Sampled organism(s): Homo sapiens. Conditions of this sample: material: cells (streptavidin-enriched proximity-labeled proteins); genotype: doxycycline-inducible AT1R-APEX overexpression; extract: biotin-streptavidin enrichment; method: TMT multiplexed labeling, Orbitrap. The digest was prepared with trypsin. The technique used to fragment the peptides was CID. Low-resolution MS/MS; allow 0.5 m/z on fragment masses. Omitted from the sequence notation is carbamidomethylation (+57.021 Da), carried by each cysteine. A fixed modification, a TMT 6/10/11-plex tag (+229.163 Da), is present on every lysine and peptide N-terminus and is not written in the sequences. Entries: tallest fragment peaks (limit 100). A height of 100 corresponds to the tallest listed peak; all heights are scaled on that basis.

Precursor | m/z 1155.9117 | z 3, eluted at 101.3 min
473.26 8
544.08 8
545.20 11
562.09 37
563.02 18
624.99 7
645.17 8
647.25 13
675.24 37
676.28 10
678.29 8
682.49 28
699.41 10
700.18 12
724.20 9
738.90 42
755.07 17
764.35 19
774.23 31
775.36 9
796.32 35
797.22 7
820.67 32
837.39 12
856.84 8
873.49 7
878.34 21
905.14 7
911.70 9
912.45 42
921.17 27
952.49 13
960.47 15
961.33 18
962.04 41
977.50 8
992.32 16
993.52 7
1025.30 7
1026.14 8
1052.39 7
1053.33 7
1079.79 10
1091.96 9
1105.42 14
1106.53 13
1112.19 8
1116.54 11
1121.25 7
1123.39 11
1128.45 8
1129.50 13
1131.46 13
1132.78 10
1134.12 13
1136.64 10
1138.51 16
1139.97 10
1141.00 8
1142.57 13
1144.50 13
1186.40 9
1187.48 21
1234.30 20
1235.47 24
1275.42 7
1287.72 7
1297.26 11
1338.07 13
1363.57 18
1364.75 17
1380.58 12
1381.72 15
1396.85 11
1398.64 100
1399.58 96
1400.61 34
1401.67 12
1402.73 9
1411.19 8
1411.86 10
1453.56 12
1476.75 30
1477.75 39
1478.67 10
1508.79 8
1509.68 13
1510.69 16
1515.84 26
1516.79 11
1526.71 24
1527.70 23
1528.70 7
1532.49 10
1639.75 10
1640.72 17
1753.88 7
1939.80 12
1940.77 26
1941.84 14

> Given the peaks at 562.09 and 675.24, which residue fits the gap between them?
Gap 113.15: leucine or isoleucine (L/I), residue mass 113.08.

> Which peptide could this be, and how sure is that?
SVFDSLNLEEIYNSVQPDPESVVLGTDGGR
Chance of being right: 0.99

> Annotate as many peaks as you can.
544.08: y6-H2O
562.09: y6
563.02: y6 iso1
675.24: y7
676.28: y7 iso1
678.29: b4
738.90: b11++
774.23: y8
775.36: y8 iso1
856.84: y17++
873.49: y9
878.34: b6
960.47: y10
961.33: b15-H2O++
992.32: b7
993.52: b7 iso1
1025.30: b16-H2O++
1052.39: y20++
1105.42: b8
1116.54: y21++
1131.46: b18-H2O++
1186.40: y12
1297.26: b21++
1363.57: b10
1364.75: b10 iso1
1380.58: y14-H2O
1398.64: y14
1399.58: y14 iso1
1476.75: b11
1526.71: y15
1527.70: y15 iso1
1639.75: b12
1753.88: b13
1939.80: b15

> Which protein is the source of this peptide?
SEC23-interacting protein (SEC23IP, Q9Y6Y8), residues 289 to 318.

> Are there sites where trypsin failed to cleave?
Count: 0.